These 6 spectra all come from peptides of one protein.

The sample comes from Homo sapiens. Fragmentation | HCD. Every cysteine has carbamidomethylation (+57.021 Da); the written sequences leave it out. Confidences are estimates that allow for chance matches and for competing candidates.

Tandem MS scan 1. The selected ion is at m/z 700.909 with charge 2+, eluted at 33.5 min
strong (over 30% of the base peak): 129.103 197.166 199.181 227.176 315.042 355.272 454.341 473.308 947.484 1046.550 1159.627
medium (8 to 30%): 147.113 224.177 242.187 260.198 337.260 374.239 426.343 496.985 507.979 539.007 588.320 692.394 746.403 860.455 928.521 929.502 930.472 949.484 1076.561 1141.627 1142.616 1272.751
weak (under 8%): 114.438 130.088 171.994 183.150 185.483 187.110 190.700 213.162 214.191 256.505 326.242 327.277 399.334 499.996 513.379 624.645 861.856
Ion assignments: y1-H2O+ at 129.103, y1-NH3+ at 130.088, y1+ at 147.113, internal VS at 187.110, internal IL-CO at 199.181, internal LV at 213.162, a2+ at 214.191, b2-H2O+ at 224.177, internal IL at 227.176, b2+ at 242.187, y2+ at 260.198, a3+ at 327.277, b3-H2O+ at 337.260, b3+ at 355.272, y3+ at 374.239, a4+ at 426.343, b4+ at 454.341, y4+ at 473.308, precursor-NH3++ at 692.394, y7+ at 746.403, y8+ at 860.455, b9+ at 928.521, y9+ at 947.484, y10+ at 1046.550, b11+ at 1141.627, y11-NH3+ at 1142.616, y11+ at 1159.627
Peptide matches:
1. KILVSNGTDVNLK 0.99

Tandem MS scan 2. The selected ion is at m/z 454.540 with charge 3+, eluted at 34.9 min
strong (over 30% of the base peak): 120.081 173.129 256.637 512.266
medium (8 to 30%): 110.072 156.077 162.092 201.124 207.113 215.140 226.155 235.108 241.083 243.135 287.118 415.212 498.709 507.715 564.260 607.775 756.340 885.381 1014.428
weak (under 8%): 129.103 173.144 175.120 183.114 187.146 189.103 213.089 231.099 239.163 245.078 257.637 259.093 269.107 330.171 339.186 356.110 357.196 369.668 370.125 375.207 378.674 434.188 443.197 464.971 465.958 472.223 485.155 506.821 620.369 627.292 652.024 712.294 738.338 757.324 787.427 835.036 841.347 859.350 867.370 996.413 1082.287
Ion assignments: imm(H) at 110.072, imm(F) at 120.081, y1+ at 156.077, internal SI-CO at 173.129, internal SI-H2O at 183.114, internal SI at 201.124, a2+ at 207.113, internal DP at 213.089, internal IE-CO at 215.140, internal PK at 226.155, internal EE-CO at 231.099, b2+ at 235.108, internal EE-H2O at 241.083, internal IE at 243.135, internal ED at 245.078, y4++ at 256.637, internal EE at 259.093, y2-H2O+ at 269.107, y2+ at 287.118, internal PKM at 357.196, y6-H2O++ at 369.668, y6++ at 378.674, y3+ at 415.212, y7-H2O++ at 434.188, y7++ at 443.197, internal DPKM at 472.223, y8-H2O++ at 498.709, y8++ at 507.715, y4+ at 512.266, y9++ at 564.260, y10++ at 607.775, y5+ at 627.292, y6-H2O+ at 738.338, y6+ at 756.340, y7-H2O+ at 867.370, y7+ at 885.381, y8-H2O+ at 996.413, y8+ at 1014.428
Peptide matches:
1. FSIEEEDPKMH 0.99

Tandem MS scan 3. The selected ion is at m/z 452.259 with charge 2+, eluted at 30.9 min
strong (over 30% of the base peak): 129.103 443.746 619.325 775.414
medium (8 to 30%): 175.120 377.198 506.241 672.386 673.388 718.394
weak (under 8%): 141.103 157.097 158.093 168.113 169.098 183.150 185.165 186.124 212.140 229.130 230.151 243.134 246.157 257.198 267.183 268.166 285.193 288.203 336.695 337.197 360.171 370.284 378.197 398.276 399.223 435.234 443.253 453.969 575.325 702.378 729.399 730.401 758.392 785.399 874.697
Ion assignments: internal GV-CO at 129.103, internal GV at 157.097, y1-NH3+ at 158.093, b2-H2O+ at 168.113, b2-NH3+ at 169.098, y1+ at 175.120, b2+ at 186.124, y2-NH3+ at 229.130, internal LE at 243.134, y2+ at 246.157, a3+ at 257.198, b3-H2O+ at 267.183, b3-NH3+ at 268.166, b3+ at 285.193, y3-NH3+ at 360.171, a4+ at 370.284, y3+ at 377.198, b4+ at 398.276, internal GVLE at 399.223, precursor-H2O++ at 443.253, precursor-NH3++ at 443.746, y4+ at 506.241, y5+ at 619.325, y6+ at 718.394, b7+ at 729.399, y7-NH3+ at 758.392, y7+ at 775.414
Peptide matches:
1. KGVLEMAR 0.99

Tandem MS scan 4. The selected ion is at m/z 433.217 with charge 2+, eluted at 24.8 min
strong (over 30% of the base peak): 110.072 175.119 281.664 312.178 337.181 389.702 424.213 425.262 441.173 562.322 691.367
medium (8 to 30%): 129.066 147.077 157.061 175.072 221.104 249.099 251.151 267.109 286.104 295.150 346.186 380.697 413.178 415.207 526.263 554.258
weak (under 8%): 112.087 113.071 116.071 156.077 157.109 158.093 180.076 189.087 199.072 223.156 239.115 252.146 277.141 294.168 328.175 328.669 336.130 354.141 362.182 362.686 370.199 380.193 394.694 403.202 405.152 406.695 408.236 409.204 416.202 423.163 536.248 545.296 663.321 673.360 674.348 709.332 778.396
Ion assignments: imm(H) at 110.072, imm(R-NH3) at 112.087, a2+ at 147.077, b2-H2O+ at 157.061, y1-H2O+ at 157.109, y1-NH3+ at 158.093, b2+ at 175.072, y1+ at 175.119, internal HL-CO at 223.156, internal EH-CO at 239.115, internal EH-H2O at 249.099, internal HL at 251.151, internal EH at 267.109, y4++ at 281.664, b3-H2O+ at 286.104, y2-H2O+ at 294.168, y2-NH3+ at 295.150, y2+ at 312.178, internal SEH-H2O at 336.130, y5-H2O++ at 337.181, y5++ at 346.186, internal SEH at 354.141, internal EHL-H2O at 362.182, internal EHL at 380.193, y6-H2O++ at 380.697, y6++ at 389.702, y3-NH3+ at 408.236, a4+ at 413.178, b4-H2O+ at 423.163, precursor-H2O++ at 424.213, y3+ at 425.262, b4+ at 441.173, a5+ at 526.263, b5-H2O+ at 536.248, y4-NH3+ at 545.296, b5+ at 554.258, y4+ at 562.322, y5-H2O+ at 673.360, y5+ at 691.367, y6+ at 778.396
Peptide matches:
1. SSEHLHR 0.99

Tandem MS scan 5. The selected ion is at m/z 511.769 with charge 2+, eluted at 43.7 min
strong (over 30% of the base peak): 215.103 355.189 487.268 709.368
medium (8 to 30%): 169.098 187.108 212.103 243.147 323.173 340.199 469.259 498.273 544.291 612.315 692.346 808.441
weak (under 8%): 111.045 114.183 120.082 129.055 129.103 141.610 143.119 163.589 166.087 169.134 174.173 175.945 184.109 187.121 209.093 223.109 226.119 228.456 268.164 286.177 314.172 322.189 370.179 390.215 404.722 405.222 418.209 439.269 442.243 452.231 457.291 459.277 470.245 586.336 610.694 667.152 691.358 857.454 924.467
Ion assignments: imm(F) at 120.082, y1+ at 166.087, internal PN-CO at 184.109, a2+ at 187.108, internal PN at 212.103, b2+ at 215.103, y2+ at 223.109, internal NK at 243.147, a3+ at 286.177, b3+ at 314.172, internal PNK at 340.199, y6++ at 355.189, y3+ at 370.179, internal NKF at 390.215, y7++ at 404.722, y7++ 13C at 405.222, internal VPNK at 439.269, internal PNKF at 487.268, y4+ at 498.273, internal PNKFG at 544.291, y5+ at 612.315, y6-NH3+ at 692.346, y6+ at 709.368, y7+ at 808.441, b8+ at 857.454
Peptide matches:
1. VDVPNKFGF 0.99

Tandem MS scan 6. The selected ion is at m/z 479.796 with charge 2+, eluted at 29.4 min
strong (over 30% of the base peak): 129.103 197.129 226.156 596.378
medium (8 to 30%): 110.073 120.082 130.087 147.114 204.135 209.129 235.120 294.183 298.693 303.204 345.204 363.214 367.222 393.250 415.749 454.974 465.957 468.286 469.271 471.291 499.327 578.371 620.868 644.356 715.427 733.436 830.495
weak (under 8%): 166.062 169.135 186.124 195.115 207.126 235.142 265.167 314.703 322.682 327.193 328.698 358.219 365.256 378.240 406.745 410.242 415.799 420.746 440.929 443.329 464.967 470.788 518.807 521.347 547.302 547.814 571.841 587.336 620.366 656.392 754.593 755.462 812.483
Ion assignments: imm(H) at 110.073, y1-H2O+ at 129.103, y1-NH3+ at 130.087, y1+ at 147.114, internal PV-CO at 169.135, y2-H2O+ at 186.124, internal PP at 195.115, internal PV at 197.129, y2+ at 204.135, internal PH-CO at 207.126, b2-NH3+ at 209.129, b2+ at 226.156, internal PH at 235.120, internal PPV at 294.183, y6++ at 298.693, y3+ at 303.204, b6++ at 328.698, b3-H2O+ at 345.204, b3+ at 363.214, y7++ at 367.222, internal PPVV at 393.250, b8++ at 406.745, y8++ at 415.749, precursor-H2O++ at 470.788, precursor-NH3++ at 471.291, y5+ at 499.327, y6+ at 596.378, b6+ at 656.392, y7+ at 733.436, b7+ at 755.462, b8+ at 812.483, y8+ at 830.495
Peptide matches:
1. KPHPPVVGK 0.99

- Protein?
  Fibronectin type 3 and ankyrin repeat domains protein 1 (FANK1, Q8TC84).

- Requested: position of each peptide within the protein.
  KPHPPVVGK (11-19), FSIEEEDPKMH (47-57), SSEHLHR (110-116), VDVPNKFGF (137-145), KILVSNGTDVNLK (161-173), KGVLEMAR (312-319).

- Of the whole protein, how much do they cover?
  17% (57 of 345 residues).